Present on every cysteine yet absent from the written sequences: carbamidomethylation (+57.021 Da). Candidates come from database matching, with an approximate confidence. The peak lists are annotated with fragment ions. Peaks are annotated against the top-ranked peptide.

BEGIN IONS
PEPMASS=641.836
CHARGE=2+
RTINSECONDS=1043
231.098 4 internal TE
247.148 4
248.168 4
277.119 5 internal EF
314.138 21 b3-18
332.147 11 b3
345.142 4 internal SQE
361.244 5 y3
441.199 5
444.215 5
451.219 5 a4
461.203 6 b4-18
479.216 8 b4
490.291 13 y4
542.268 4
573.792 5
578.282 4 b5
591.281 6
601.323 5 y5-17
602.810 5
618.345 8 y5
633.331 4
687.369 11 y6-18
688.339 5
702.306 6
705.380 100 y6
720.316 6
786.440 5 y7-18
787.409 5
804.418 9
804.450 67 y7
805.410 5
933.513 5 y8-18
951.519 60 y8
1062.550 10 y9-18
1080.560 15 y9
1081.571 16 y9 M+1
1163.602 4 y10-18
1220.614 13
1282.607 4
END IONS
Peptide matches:
#1 TTEFVSQELTK: firm
Calculated monoisotopic mass: 1281.6452 Da
Share of listed intensity explained: 80%
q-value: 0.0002
Order taken from the database: L9-K11

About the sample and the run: For digestion, trypsin was used. Measurements were performed with timsTOF Pro as the instrument.